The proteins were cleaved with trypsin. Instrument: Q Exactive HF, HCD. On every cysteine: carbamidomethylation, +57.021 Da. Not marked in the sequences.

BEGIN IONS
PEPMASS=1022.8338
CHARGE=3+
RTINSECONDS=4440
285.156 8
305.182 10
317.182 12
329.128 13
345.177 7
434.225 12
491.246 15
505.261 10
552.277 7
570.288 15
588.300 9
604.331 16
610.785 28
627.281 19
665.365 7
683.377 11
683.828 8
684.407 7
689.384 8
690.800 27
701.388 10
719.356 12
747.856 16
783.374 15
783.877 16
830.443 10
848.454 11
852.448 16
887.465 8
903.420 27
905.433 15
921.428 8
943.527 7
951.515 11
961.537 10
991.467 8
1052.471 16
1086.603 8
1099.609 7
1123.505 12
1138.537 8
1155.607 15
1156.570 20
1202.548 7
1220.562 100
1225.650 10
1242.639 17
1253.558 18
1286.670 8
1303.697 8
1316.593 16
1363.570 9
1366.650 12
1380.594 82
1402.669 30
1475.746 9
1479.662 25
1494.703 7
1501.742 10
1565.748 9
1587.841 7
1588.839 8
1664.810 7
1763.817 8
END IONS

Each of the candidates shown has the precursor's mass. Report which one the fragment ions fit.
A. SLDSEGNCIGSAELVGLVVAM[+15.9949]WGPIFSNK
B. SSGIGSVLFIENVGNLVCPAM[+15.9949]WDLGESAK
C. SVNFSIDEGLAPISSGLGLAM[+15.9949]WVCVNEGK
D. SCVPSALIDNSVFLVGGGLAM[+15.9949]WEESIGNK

Result: B, SSGIGSVLFIENVGNLVCPAM[+15.9949]WDLGESAK. Looking at matched b and y ions, we get 0 for A, 21 for B, 1 for C and 0 for D.

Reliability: confident
Identified fragments:
int(GNL): 285.16
y3: 305.18
a4: 317.18
int(CPA): 329.13
b4: 345.18
y4: 434.23
y5: 491.25
b7-H2O: 570.29
b7: 588.30
y6: 604.33
y11^2+: 610.79
b8-H2O: 683.38
y12^2+: 690.80
b8: 701.39
y7: 719.36
b9-H2O: 830.44
b9: 848.45
y8: 905.43
b10-H2O: 943.53
b10: 961.54
y9: 1052.47
y10: 1123.51
y11-CH4SO: 1156.57
y11-H2O: 1202.55
y11: 1220.56
b13-NH3: 1286.67
b13: 1303.70
y12-CH4SO: 1316.59
y12-NH3: 1363.57
y12: 1380.59
y13: 1479.66
b16: 1587.84
b16 iso1: 1588.84
y16: 1763.82